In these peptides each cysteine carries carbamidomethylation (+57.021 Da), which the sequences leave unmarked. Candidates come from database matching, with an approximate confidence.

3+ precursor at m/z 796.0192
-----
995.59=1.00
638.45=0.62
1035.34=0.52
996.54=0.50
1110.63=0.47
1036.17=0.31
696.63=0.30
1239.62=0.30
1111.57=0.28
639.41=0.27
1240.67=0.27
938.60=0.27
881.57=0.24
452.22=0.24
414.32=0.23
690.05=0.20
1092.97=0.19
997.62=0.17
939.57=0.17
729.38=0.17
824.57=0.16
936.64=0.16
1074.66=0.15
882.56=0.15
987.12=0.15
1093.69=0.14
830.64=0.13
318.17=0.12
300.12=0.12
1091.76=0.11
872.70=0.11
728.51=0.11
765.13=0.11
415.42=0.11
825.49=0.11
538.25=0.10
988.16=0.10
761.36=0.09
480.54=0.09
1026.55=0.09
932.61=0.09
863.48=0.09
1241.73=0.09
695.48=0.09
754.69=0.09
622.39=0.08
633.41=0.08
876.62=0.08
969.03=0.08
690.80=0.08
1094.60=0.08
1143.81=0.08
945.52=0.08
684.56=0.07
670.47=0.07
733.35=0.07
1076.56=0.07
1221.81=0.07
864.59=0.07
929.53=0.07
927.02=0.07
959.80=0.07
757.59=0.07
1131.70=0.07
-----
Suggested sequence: TTDPTKQCSKEDGGGWWYNR - firm, 99%
PTMs: only the fixed ones
Molecular formula: C102H148N30O35S
Theoretical neutral mass: 2385.0444 Da
Precursor mass error: -3.6 ppm
Explained intensity: 57%
Bonds covered: 11 of 19
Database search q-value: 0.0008
Order taken from the database: T1-D3, P4-C8, Y18-R20
Fragment matches:
318.17	b3
452.22	y3
638.45	y4
639.41	y4+i
684.56	y11^2
690.80	y17^3
696.63	b12^2
824.57	y5
825.49	y5+i
881.57	y6
882.56	y6+i
927.02	y15-H2O^2
932.61	b8
938.60	y7
939.57	y7+i
995.59	y8
996.54	y8+i
1035.34	y17^2
1110.63	y9
1111.57	y9+i
1239.62	y10
1240.67	y10+i

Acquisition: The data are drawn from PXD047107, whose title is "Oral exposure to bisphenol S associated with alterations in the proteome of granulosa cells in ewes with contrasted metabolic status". The origin of the sample is Ovis aries. Conditions of this sample: strain: Ile-de-France; material: granulosa cells from preovulatory follicles; fraction: gel band 2. enzyme=trypsin. Acquisition was done on LTQ Orbitrap Velos. The fragment scans are low resolution (about ±0.5 m/z).